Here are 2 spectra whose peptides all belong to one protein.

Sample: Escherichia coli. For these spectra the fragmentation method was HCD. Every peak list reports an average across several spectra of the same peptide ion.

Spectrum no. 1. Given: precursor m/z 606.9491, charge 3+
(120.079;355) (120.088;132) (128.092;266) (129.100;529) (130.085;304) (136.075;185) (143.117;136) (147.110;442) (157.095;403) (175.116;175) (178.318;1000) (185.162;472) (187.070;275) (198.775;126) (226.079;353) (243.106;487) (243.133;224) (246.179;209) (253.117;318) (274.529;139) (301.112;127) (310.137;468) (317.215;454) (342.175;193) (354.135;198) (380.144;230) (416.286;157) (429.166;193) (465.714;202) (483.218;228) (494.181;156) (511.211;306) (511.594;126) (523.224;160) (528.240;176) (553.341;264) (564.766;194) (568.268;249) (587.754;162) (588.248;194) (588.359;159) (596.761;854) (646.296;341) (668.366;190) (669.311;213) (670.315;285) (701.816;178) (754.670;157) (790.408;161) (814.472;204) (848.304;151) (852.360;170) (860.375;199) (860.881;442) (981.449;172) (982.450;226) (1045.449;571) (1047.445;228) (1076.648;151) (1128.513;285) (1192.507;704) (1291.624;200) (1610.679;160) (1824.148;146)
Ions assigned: y1 at 147.110; y2 at 246.179; y3 at 317.215; y4 at 416.286; y5 at 553.341; y6 at 668.366; y8++ at 465.714; y9 at 1045.449; y9++ at 523.224; y10 at 1192.507; y10++ at 596.761; y11++ at 646.296; y15++ at 860.375; b2 at 157.095; b5 at 528.240; y1-NH3 at 130.085; y9-CH4SO at 981.449; y10-CH4SO at 1128.513; y10-CH4SO++ at 564.766; y10-H2O++ at 587.754; y10-NH3++ at 588.248; y12-NH3++ at 701.816; b5-NH3 at 511.211; a2 at 129.100; GE internal at 187.070; NQ internal at 243.106; GEN internal at 301.112; NQV internal at 342.175; GENQ internal at 429.166; imm. F at 120.079
Proposed peptides:
- VGENQVFDDM(+15.99)DHVAVK, 99%

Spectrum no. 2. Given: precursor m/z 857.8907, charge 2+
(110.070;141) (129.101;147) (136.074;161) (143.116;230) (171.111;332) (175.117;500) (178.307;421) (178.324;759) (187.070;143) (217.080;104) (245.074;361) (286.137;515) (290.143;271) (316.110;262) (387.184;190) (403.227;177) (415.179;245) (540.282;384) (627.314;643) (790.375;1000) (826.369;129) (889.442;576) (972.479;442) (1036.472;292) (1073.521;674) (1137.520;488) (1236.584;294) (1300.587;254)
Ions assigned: y1 at 175.117; y2 at 290.143; y3 at 403.227; y4 at 540.282; y5 at 627.314; y6 at 790.375; y7 at 889.442; y8 at 1036.472; y9 at 1137.520; y10 at 1300.587; b2 at 171.111; b3 at 286.137; b4 at 415.179; y8-CH4SO at 972.479; y9-CH4SO at 1073.521; y10-CH4SO at 1236.584; a2 at 143.116; a4 at 387.184; AD internal at 187.070; DE-CO internal at 217.080; DE internal at 245.074; ADE internal at 316.110; imm. H at 110.070; imm. Y at 136.074
Proposed peptides:
- VADEYTM(+15.99)VYSHIDR, 99%

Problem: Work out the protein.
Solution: 4-deoxy-L-threo-5-hexosulose-uronate ketol-isomerase (kduI, Q46938).

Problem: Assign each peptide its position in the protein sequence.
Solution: VADEYTMVYSHIDR (31-44), VGENQVFDDMDHVAVK (260-275).

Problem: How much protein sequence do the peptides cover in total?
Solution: Of the 278 residues in the protein, the peptides cover 30, or 11%.